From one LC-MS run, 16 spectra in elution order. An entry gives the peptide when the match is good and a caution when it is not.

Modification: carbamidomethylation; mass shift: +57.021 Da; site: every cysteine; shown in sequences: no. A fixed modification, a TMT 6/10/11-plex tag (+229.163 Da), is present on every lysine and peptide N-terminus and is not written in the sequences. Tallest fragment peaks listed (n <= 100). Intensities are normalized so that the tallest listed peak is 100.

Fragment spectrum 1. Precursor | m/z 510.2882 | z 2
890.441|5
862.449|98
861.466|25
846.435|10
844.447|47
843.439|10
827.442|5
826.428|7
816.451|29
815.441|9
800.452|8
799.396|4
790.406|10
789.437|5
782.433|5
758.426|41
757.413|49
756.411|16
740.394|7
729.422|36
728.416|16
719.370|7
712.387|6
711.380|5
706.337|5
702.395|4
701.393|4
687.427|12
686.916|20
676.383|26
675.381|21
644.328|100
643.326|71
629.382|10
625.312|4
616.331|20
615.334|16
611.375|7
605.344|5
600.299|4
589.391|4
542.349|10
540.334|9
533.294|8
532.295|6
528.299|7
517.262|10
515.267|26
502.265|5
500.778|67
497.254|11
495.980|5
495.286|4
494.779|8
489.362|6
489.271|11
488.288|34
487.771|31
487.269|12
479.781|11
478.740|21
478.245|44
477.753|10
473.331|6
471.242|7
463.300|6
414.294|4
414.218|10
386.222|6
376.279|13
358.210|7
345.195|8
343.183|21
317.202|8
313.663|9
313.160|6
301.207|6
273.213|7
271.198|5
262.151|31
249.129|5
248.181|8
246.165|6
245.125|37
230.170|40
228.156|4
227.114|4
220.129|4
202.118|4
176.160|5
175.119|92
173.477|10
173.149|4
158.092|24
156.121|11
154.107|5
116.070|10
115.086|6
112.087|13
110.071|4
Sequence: ALQSESR
Estimated confidence: likely, 65%
Other possibilities: something else, unlikely, 35%
Ion assignments:
112.087: imm. R-NH3
158.092: y1-NH3
175.119: y1
230.170: whole tag
245.125: y2-NH3
262.151: y2
273.213: a1
301.207: b1
414.294: b2
542.349: b3
611.375: b4-H2O
629.382: b4
719.370: y6
758.426: b5
827.442: b6-H2O

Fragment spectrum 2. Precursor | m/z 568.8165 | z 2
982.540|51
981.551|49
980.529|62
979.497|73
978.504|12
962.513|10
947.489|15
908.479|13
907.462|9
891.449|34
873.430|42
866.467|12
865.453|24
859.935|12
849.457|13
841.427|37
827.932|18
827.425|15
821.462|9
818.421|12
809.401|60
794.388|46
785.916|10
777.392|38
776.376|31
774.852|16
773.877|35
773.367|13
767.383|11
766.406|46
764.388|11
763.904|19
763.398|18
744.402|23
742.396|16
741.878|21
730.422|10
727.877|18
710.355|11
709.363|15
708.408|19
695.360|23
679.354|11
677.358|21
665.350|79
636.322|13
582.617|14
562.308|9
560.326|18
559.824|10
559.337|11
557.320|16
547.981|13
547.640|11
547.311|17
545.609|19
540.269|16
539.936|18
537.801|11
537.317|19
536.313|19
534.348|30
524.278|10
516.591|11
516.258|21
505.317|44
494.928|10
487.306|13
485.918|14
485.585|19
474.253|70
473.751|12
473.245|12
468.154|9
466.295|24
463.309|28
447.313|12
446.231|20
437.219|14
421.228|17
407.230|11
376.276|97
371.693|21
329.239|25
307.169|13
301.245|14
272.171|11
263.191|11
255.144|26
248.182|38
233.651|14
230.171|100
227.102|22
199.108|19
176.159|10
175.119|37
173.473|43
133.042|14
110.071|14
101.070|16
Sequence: YSSGAAVPR
Estimated confidence: possible, 60%
Other possibilities: something else, possible, 40%
Ion assignments:
175.119: y1
230.171: whole tag
255.144: y2-NH3
272.171: y2
677.358: b5-H2O
695.360: b5
744.402: y8
766.406: b6
865.453: b7
962.513: b8

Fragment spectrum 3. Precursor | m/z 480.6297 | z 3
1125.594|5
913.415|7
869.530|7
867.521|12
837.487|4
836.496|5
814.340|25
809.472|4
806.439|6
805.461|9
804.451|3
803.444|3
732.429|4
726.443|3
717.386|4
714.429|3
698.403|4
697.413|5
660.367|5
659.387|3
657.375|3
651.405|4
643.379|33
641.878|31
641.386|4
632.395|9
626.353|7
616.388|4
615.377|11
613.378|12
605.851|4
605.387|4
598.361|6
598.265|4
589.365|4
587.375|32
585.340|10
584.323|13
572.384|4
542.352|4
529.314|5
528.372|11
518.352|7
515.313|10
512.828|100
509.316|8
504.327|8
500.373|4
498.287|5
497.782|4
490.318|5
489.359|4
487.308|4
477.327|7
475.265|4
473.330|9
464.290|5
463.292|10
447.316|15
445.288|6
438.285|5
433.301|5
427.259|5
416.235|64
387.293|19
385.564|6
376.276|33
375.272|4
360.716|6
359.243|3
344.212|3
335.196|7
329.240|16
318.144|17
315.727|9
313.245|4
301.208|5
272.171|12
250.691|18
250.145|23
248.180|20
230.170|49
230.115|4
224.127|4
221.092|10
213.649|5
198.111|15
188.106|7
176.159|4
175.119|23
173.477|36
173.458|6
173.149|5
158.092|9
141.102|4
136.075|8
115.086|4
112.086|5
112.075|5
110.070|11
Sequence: ADPALRPGGK
Estimated confidence: confident, 98%
Other possibilities: none close
Chemical formula: C58[13C]8H112N16[15N]2O17
Matched intensity: 32%
Cleavages seen: 8 of 9
Order not shown by the fragments: P3-A4
Ion assignments:
112.086: imm. R-NH3
230.170: whole tag
301.208: b1
359.243: y1-NH3
376.276: y1
416.235: b2
427.259: b6^2+
433.301: y2
438.285: internal-PALR
490.318: y3
512.828: y8^2+
584.323: b4
587.375: y4
697.413: b5
726.443: y5-NH3
836.496: b6-NH3

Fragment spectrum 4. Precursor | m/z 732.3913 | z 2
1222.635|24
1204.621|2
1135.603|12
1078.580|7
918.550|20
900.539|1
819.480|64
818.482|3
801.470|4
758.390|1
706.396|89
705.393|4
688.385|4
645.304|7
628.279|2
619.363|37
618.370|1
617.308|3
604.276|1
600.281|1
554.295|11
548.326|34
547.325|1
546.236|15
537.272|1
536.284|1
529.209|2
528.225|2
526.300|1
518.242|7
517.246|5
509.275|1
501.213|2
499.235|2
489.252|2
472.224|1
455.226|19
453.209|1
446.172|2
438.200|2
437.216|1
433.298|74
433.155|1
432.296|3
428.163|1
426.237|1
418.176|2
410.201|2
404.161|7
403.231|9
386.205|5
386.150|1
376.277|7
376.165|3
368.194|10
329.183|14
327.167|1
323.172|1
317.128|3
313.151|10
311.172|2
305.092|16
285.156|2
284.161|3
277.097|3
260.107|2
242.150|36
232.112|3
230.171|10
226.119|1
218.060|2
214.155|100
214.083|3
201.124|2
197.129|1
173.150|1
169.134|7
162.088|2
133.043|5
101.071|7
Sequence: not identified

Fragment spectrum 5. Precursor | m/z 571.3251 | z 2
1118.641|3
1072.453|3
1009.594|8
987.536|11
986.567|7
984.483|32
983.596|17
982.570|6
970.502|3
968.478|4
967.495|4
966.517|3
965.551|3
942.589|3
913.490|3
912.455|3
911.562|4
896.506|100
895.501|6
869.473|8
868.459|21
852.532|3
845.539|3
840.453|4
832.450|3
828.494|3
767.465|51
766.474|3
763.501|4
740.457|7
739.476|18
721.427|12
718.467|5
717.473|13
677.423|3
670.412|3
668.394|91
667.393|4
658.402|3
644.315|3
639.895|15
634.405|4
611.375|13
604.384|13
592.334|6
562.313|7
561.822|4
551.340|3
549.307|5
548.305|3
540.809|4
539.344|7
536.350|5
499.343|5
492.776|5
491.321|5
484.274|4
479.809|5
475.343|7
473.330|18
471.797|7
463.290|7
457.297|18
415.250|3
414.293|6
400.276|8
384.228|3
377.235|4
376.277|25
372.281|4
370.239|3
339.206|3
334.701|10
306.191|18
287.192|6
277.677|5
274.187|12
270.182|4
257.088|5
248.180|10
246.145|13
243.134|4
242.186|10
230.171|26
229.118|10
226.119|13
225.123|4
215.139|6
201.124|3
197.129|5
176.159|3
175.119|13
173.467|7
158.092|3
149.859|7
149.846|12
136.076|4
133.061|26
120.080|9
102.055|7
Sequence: unidentified

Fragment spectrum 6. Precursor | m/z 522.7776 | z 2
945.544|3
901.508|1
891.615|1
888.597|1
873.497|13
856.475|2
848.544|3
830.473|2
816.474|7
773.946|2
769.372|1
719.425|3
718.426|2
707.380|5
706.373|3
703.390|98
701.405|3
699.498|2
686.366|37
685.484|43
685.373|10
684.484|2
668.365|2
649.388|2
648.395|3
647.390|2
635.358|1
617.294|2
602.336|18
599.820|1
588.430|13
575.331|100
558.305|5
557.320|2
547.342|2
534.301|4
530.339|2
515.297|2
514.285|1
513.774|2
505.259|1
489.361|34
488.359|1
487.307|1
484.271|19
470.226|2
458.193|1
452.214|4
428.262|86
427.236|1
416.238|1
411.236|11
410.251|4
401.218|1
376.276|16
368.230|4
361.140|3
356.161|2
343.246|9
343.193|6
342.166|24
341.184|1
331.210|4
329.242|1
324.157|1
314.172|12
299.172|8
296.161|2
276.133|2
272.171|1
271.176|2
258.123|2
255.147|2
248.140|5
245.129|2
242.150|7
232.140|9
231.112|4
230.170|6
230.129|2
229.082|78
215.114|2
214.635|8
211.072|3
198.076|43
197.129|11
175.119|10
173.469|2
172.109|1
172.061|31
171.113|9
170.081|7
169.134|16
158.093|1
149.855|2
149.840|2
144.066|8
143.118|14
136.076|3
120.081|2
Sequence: unidentified

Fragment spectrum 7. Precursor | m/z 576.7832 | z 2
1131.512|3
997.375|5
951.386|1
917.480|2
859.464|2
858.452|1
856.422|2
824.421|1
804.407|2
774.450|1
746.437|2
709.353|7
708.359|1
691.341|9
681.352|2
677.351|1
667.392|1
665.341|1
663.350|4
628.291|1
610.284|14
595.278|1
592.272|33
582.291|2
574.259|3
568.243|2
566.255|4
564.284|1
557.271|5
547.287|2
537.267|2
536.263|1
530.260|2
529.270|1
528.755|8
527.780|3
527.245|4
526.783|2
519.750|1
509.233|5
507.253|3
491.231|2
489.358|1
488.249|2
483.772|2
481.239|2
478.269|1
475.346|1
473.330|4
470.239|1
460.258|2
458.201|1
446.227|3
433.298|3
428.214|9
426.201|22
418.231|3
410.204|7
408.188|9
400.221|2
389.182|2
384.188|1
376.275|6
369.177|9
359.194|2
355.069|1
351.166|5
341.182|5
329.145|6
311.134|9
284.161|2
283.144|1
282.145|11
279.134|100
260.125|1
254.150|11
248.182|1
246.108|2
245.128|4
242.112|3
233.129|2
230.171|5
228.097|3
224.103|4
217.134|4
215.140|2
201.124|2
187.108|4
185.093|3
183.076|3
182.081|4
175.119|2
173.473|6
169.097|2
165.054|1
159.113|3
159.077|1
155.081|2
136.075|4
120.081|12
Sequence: no confident match

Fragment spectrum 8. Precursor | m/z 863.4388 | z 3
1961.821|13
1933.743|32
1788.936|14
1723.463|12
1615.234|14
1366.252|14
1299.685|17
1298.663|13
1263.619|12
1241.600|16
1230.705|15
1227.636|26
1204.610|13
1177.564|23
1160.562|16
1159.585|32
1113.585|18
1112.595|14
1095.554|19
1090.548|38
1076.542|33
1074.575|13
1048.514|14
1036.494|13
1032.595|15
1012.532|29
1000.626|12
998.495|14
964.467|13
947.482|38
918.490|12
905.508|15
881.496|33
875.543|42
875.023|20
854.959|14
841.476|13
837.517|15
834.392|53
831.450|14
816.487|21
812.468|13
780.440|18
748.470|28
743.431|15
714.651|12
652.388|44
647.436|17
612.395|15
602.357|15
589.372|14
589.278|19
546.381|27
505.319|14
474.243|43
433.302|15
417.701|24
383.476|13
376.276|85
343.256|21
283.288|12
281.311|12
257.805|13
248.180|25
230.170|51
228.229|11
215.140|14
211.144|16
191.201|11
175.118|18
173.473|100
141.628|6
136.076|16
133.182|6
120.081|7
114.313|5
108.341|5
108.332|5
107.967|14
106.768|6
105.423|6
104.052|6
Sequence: AM[Oxidation]ASNNLETIANTMTQFEK
Estimated confidence: confident, 99%
Other possibilities: none close
Chemical formula: C104[13C]8H184N26[15N]2O37S2
Matched intensity: 32%
Cleavages seen: 13 of 18
Order not shown by the fragments: A1-N6
Ion assignments:
104.052: imm. M
120.081: imm. F
230.170: whole tag
376.276: y1
505.319: y2
652.388: y3
780.440: y4
834.392: b6
881.496: y5
947.482: b7
1012.532: y6
1076.542: b8
1095.554: y7-H2O
1113.585: y7
1160.562: b9-NH3
1177.564: b9
1227.636: y8
1298.663: y9

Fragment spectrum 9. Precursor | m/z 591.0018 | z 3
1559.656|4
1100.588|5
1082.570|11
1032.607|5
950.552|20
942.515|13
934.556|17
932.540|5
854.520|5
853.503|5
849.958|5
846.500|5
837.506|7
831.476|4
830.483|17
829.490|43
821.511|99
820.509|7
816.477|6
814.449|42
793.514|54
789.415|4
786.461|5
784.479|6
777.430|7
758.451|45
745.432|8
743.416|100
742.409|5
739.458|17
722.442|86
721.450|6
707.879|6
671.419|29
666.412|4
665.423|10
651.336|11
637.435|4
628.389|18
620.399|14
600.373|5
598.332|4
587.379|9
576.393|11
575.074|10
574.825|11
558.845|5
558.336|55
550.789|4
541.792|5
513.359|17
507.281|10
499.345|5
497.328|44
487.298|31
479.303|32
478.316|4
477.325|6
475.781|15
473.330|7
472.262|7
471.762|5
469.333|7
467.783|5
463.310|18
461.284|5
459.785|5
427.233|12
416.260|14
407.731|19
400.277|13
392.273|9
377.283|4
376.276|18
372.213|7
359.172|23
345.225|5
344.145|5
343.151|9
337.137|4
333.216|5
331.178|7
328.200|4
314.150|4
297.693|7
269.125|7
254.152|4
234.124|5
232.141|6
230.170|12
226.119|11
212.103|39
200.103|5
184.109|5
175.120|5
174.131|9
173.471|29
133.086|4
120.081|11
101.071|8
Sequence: AVLDDAQASLAAALGR
Estimated confidence: confident, 99%
Other possibilities: none close
Chemical formula: C73[13C]4H132N21[15N]O25
Matched intensity: 34%
Cleavages seen: 14 of 15
Order not shown by the fragments: A1-V2
Ion assignments:
101.071: imm. Q
175.120: y1
230.170: whole tag
232.141: y2
328.200: y3-NH3
344.145: internal-LDD
345.225: y3
400.277: b2
416.260: y4
487.298: y5
513.359: b3
558.336: y6
628.389: b4
671.419: y7
743.416: b5
758.451: y8
786.461: a6
814.449: b6
829.490: y9
942.515: b7
1082.570: b9-H2O
1100.588: b9
Likely also present: GPIPAGVPNFLTK (3+), giving y1 376.276, y2 477.325, b3 497.328, b5 665.423, b6 722.442, b7 821.511, b9 1032.607

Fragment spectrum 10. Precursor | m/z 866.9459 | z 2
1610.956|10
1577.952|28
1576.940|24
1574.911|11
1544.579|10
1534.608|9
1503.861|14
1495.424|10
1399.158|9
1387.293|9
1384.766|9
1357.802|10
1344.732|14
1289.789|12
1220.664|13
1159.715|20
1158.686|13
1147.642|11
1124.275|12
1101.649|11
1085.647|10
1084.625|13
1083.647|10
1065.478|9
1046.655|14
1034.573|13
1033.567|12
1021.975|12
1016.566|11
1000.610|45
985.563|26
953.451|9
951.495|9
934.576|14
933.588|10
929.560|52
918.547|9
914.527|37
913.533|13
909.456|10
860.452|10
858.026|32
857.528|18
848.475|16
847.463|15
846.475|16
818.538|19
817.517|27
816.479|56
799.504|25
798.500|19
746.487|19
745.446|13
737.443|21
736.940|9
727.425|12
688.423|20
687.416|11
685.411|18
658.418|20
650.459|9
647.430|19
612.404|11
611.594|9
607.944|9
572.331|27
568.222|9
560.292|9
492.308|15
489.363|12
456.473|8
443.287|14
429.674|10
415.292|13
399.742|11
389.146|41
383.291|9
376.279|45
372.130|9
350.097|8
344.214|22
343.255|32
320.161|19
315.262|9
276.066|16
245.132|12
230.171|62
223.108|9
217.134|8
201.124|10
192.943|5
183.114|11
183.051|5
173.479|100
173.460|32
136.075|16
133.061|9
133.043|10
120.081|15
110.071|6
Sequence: unidentified

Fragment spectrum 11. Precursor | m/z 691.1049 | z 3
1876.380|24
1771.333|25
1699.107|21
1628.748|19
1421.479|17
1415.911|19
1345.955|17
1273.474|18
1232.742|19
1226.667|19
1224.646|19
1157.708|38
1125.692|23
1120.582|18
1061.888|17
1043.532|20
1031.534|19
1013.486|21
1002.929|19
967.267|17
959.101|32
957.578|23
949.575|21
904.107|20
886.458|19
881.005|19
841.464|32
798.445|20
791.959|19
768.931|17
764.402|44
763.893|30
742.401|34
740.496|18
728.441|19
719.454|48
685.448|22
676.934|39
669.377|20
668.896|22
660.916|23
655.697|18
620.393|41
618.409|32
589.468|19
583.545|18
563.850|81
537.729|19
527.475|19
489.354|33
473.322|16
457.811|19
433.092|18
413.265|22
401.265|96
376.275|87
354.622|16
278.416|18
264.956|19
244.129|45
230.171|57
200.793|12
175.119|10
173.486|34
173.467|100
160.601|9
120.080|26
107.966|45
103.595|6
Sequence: VKDIPDILTELK
Estimated confidence: probable, 95%
Other possibilities: none close
Chemical formula: C87[13C]12H170N17[15N]3O26
Matched intensity: 31%
Cleavages seen: 8 of 11
Order not shown by the fragments: V1-D3, P5-D6
Ion assignments:
230.171: whole tag
376.275: y1
401.265: b3^2+
457.811: b4^2+
473.322: y6^2+
489.354: y2
563.850: b6^2+
618.409: y3
620.393: b7^2+
676.934: b8^2+
719.454: y4
1157.708: y8

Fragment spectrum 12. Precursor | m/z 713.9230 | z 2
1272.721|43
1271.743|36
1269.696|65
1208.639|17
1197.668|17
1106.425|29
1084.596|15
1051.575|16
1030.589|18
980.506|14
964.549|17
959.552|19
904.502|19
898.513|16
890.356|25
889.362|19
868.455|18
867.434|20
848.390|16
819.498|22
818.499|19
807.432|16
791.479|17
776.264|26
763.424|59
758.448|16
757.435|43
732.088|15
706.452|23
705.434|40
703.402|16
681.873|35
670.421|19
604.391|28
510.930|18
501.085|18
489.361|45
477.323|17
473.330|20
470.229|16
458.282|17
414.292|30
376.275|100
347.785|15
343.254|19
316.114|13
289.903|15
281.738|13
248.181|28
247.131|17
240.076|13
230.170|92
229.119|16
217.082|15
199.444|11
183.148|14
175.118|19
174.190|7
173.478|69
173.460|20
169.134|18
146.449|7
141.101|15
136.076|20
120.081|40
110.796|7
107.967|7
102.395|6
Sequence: LDALDFFK
Estimated confidence: likely, 70%
Other possibilities: something else, unlikely, 30%
Ion assignments:
120.081: imm. F
230.170: whole tag
343.254: b1
376.275: y1
458.282: b2
670.421: y3
757.435: b5
898.513: y5
904.502: b6
1051.575: b7
1084.596: y7

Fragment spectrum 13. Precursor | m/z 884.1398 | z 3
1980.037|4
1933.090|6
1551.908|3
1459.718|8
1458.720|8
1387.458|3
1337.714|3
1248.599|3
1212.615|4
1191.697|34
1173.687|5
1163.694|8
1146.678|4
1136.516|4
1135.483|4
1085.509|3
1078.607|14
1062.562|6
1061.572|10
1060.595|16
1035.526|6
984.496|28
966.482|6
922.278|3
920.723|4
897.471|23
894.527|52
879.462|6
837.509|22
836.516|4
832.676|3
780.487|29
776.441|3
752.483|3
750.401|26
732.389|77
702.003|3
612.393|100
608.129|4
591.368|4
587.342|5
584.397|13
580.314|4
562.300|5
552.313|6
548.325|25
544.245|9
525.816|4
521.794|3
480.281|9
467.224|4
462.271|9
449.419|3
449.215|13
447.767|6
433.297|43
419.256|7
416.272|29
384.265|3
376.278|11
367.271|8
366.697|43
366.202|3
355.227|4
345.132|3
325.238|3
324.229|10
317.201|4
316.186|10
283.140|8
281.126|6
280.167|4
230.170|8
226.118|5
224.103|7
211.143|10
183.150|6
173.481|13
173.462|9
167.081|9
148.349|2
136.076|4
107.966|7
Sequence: unidentified

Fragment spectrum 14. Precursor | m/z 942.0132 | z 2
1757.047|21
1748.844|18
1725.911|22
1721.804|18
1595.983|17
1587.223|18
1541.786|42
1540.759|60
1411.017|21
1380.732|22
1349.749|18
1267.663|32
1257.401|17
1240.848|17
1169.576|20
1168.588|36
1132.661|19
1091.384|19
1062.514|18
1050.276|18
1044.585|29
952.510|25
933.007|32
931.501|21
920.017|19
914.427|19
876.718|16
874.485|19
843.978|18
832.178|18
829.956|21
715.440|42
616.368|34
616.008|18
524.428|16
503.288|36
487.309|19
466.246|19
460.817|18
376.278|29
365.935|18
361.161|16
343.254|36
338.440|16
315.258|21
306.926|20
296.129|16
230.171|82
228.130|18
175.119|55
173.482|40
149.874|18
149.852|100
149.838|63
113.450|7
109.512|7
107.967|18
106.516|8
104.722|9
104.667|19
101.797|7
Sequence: ICLVSELSYVVTDR
Estimated confidence: probable, 95%
Other possibilities: none close
Chemical formula: C80[13C]4H140N19[15N]O26S
Matched intensity: 37%
Cleavages seen: 7 of 13
Order not shown by the fragments: S5-E6, S8-D13
Ion assignments:
175.119: y1
230.171: whole tag
315.258: a1
343.254: b1
503.288: b2
616.368: b3
715.440: b4
931.501: b6
933.007: prec-H2O^2+
952.510: y8
1044.585: b7
1168.588: y10
1267.663: y11
1380.732: y12
1540.759: y13

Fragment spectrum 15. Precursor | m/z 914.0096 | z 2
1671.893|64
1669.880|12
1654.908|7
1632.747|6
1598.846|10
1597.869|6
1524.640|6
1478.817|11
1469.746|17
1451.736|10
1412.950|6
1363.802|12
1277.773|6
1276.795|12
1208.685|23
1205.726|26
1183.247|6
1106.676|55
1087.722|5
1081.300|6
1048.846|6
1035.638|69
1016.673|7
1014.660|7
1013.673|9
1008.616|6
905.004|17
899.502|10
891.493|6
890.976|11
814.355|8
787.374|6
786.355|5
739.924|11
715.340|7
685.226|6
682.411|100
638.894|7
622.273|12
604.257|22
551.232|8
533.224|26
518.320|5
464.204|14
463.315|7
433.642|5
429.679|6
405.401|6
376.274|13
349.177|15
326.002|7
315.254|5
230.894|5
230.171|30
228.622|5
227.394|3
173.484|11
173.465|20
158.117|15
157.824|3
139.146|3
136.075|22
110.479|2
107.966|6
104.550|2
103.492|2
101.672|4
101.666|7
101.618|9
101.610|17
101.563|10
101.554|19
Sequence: not identified

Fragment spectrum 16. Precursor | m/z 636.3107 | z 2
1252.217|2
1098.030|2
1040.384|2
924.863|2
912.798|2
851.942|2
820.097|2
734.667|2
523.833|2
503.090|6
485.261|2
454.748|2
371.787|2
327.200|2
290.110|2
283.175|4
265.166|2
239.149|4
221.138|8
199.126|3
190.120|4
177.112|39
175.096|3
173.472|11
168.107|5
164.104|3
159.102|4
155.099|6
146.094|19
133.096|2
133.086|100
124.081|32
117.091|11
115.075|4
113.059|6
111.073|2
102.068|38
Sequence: not identified

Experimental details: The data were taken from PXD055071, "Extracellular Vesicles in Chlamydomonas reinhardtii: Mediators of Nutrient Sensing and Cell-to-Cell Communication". The analysed material came from Chlamydomonas reinhardtii. Sample details: material: extracellular vesicles from culture medium. Enzymatic digestion was performed using trypsin. The fragmentation method was HCD, and the measurements were made on Orbitrap Fusion.